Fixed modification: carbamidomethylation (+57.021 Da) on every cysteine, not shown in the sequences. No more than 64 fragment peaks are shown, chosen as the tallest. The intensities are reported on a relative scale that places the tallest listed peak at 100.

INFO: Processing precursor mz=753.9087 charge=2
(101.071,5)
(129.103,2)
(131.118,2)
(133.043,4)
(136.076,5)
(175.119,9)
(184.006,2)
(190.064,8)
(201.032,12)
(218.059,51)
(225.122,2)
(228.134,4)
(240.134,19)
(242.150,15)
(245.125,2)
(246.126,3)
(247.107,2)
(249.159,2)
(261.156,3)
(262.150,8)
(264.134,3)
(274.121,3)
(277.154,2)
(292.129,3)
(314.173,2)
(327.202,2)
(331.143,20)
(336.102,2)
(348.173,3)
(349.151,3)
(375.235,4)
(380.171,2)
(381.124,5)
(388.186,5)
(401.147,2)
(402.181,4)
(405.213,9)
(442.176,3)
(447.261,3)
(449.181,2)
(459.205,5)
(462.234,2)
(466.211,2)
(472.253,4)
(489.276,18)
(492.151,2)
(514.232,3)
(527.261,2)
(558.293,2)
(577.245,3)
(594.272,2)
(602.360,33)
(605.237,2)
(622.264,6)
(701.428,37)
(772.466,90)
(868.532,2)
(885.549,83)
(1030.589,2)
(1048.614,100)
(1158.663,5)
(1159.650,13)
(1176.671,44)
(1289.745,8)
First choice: GCLQYLAVLNLSR
How sure: 99%
Monoisotopic mass: 1505.8024 Da; Precursor error: +0.3 ppm; Matched intensity: 88%; Backbone bonds with an ion: 11 of 12; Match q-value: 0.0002; Residues whose order the peaks leave open: G1-C2
Annotation: 175.119 is y1, 262.150 is y2, 375.235 is y3, 489.276 is y4, 602.360 is y5, 701.428 is y6, 772.466 is y7, 885.549 is y8, 1048.614 is y9, 1176.671 is y10, 1289.745 is y11, 218.059 is b2, 331.143 is b3, 459.205 is b4, 622.264 is b5, 245.125 is y2-NH3, 472.253 is y4-NH3, 1158.663 is y10-H2O, 1159.650 is y10-NH3, 442.176 is b4-NH3, 605.237 is b5-NH3, 190.064 is a2, 594.272 is a5, 228.134 is LN internal, 242.150 is LQ internal, 246.126 is CL-CO internal, 249.159 is YL-CO internal, 264.134 is QY-CO internal, 274.121 is CL internal, 277.154 is YL internal, 292.129 is QY internal, 327.202 is VLN internal, 402.181 is CLQ internal, 405.213 is LQY internal, 447.261 is YLAV internal, 101.071 is Q immonium, 133.043 is C(cam) immonium, 136.076 is Y immonium

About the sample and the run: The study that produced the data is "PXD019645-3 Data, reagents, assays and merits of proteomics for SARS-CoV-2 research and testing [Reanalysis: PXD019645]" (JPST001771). Sample conditions: material: cells. Digestion enzyme: trypsin. The peptides were measured on Orbitrap Fusion Lumos.